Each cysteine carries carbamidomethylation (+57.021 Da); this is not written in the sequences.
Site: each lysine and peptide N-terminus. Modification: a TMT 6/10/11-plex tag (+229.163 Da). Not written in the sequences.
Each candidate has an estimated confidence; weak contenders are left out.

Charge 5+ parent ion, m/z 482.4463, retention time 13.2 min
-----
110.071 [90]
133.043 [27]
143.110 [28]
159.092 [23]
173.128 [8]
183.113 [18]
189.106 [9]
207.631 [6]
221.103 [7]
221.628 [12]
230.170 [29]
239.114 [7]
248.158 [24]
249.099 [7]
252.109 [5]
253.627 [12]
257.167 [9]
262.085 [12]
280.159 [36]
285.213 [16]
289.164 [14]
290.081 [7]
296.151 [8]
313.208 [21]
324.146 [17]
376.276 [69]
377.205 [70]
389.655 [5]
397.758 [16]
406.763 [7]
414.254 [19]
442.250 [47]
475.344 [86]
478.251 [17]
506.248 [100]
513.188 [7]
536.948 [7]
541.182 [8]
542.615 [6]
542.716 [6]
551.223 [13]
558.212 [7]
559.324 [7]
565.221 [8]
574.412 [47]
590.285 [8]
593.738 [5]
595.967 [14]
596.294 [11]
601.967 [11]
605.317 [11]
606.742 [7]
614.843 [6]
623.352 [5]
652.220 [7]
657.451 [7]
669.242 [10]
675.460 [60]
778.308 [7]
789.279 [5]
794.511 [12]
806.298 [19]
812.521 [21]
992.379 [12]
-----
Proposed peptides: {"M(ox)EVCENHQHWHTVVK": "confident"}
Theoretical neutral mass: 2407.1931 Da
Matched intensity: 67%
Bond coverage: 8 of 14
Source protein: Amyloid beta precursor like protein 2 (APLP2, Q06481)
Species: Homo sapiens
Observed mass: 2407.195 Da
Order not shown by the fragments: C4-W10
What each peak is:
110.071 imm. H
133.043 imm. C(cam)
159.092 imm. W
221.103 internal HT-H2O
230.170 tag ion
239.114 internal HT
252.109 internal NH
262.085 internal CE-CO
290.081 internal CE
296.151 internal HW-CO
324.146 internal HW
376.276 y1
377.205 b1
397.758 y5-H2O^2
406.763 y5^2
442.250 b2-CH4SO
475.344 y2
478.251 a2
506.248 b2
541.182 internal CENH
559.324 y7-H2O^2
574.412 y3
601.967 y12^3
605.317 b3
623.352 y8-H2O^2
657.451 y4-H2O
675.460 y4
794.511 y5-H2O
812.521 y5

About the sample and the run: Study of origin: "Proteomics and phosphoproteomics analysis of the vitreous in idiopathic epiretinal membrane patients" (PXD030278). Organism of origin: Homo sapiens. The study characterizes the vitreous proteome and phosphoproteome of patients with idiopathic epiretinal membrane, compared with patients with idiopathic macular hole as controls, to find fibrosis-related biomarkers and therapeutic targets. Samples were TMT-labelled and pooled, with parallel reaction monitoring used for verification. Recorded for this sample: material: vitreous humor. Peptides were produced with trypsin as the protease. Fragment spectra were generated by HCD and measured on Orbitrap Exploris 480.